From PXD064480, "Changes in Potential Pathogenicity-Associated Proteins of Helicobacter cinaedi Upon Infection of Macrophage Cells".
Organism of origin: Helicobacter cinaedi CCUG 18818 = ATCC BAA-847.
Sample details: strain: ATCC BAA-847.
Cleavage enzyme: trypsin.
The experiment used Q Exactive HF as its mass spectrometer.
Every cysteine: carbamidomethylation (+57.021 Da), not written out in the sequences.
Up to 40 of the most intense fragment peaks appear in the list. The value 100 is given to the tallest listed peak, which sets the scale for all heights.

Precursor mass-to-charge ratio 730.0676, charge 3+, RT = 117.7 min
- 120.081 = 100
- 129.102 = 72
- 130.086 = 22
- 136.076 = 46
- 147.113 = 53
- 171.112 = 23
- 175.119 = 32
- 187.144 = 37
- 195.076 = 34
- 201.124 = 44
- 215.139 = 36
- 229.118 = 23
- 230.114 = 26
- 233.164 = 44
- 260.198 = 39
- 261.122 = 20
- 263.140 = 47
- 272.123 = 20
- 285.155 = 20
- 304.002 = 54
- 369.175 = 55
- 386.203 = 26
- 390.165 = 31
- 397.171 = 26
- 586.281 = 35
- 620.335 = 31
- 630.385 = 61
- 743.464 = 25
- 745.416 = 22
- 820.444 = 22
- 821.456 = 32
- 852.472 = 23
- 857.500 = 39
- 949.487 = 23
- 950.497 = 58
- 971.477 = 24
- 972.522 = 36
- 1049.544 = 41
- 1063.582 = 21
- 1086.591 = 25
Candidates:
* LGNTPYELTLTQNLGDVVLK 90%
Molecular formula: C98H162N24O32
Mass error: +1.0 ppm
Share of listed intensity explained: 38%
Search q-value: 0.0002
Organism: Helicobacter cinaedi
Precursor neutral mass: 2187.181 Da
Labelled peaks:
129.10 → y1-H2O
130.09 → y1-NH3
136.08 → Imm-Y
147.11 → y1
171.11 → b2
260.20 → y2
272.12 → internal-GDV
285.16 → b3
369.18 → b4-NH3
386.20 → b4
390.17 → internal-PYE
630.39 → y6
743.46 → y7
857.50 → y8
971.48 → b9-H2O